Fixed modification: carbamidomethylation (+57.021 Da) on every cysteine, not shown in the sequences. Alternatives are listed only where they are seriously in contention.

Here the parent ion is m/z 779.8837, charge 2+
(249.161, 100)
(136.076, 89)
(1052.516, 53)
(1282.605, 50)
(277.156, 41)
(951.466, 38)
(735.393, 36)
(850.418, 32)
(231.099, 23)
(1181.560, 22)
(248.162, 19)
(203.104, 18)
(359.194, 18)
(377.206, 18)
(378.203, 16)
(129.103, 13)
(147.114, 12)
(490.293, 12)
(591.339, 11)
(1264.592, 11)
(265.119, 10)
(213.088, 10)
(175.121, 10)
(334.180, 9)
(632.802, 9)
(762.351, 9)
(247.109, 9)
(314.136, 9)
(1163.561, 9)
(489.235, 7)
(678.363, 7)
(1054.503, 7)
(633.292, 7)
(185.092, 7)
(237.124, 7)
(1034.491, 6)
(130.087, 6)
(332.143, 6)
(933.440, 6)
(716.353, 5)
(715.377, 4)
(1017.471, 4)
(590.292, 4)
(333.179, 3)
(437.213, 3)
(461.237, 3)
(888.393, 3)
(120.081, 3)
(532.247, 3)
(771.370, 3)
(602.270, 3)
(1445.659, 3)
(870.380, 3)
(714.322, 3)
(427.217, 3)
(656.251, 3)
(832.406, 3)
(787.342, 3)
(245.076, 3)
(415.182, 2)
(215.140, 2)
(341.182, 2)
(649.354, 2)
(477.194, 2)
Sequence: LYTETTDGSTIETK, 0.99
Modified residues: none | Elemental formula: C66H107N15O28 | Monoisotopic mass: 1557.7410 Da | Precursor error: +7.6 ppm | Matched intensity: 86% | Neutral mass: 1557.753 Da | Stretches of unproven order: none
Peak identities: 249.161 a2; 136.076 immonium Y; 1052.516 y10; 1282.605 y12; 277.156 b2; 951.466 y9; 735.393 y7; 850.418 y8; 231.099 internal-TE; 1181.560 y11; 248.162 y2; 203.104 internal-TT; 359.194 y3-H2O; 377.206 y3; 378.203 b3; 129.103 y1-H2O; 147.114 y1; 490.293 y4; 591.339 y5; 1264.592 y12-H2O; 265.119 internal-YT; 213.088 internal-TE-H2O; 632.802 y12-H2O²⁺; 247.109 internal-YT-H2O; 1163.561 y11-H2O; 489.235 b4-H2O; 678.363 y6; 633.292 y12-NH3²⁺; 185.092 internal-TT-H2O; 237.124 internal-YT-CO; 130.087 y1-NH3; 590.292 b5-H2O; 771.370 precursor-NH3²⁺; 1445.659 y13; 832.406 y8-H2O; 215.140 internal-TI

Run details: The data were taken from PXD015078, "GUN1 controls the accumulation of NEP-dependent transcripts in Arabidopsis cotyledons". Species sampled: Arabidopsis thaliana. Sample conditions: strain: Col-0; genotype: wild type; material: seedlings (cotyledons); treatment: lincomycin; time: 6 days after sowing; extract: soluble protein fraction. The proteins had been digested by trypsin. Source instrument: Q Exactive.